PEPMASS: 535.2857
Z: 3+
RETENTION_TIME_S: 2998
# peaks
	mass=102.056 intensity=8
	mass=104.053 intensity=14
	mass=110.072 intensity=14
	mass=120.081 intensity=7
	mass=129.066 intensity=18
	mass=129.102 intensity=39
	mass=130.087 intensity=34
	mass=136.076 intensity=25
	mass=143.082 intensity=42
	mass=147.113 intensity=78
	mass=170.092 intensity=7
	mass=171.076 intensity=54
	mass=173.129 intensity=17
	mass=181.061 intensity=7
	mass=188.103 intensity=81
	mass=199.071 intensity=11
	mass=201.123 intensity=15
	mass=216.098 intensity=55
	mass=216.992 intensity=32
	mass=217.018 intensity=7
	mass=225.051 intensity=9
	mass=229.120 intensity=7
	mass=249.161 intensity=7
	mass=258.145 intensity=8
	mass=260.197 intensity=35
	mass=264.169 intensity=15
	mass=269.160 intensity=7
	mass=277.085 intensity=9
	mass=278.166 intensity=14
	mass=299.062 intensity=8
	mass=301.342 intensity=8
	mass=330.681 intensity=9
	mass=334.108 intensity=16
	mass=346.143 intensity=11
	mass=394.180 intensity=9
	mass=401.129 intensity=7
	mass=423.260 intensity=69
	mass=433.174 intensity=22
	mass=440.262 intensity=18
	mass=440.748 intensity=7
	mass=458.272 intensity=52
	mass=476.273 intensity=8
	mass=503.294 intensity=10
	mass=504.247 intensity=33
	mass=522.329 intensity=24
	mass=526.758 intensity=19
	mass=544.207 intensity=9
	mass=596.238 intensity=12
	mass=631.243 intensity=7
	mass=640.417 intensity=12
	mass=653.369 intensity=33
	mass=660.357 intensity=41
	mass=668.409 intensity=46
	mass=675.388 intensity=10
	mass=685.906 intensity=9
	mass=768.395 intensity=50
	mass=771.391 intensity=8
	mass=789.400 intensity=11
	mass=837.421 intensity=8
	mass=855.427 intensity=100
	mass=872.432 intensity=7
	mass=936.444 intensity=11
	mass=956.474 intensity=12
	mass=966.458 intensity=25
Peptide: RITSPLM(+15.99)EPSSIEK
Probability correct: 99%
Mods: oxidation on M7
Formula: C68H118N18O24S
Calculated monoisotopic mass: 1602.8287 Da
Mass error: +4.1 ppm
Bond coverage: 7 of 13
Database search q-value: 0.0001
Source protein: Proteasome subunit alpha type-5 (Psma5, Q9Z2U1)
Residues: 53-66
Organism: Mus musculus
Explained peaks: {"E immonium": 102.056, "M immonium": 104.053, "y1-H2O": 129.102, "y1-NH3": 130.087, "y1": 147.113, "y2-H2O": 258.145, "b5-H2O 2+": 269.160, "b5 2+": 278.166, "y6 2+": 330.681, "b4-H2O": 440.262, "b4": 458.272, "y4": 476.273, "a6": 640.417, "y6": 660.357, "b6": 668.409, "y7-H2O": 771.391, "y7": 789.400, "y8-CH4SO": 872.432}
Another precursor seems to contribute: NTSDMVYLK, 2+, precursor 535.76. Ions: b2 216.098, y2 260.197, y3 423.260, y4 522.329, y5 653.369, y6 768.395, y7 855.427, y8 956.474

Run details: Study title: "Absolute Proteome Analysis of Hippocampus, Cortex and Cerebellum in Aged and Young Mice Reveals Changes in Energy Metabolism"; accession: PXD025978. Source species: Mus musculus. Conditions of this sample: strain: C57BL/10J; extract: SDS lysate, MED FASP LysC and trypsin digest. The protease used was trypsin. Fragmentation by HCD; spectra measured on Q Exactive HF.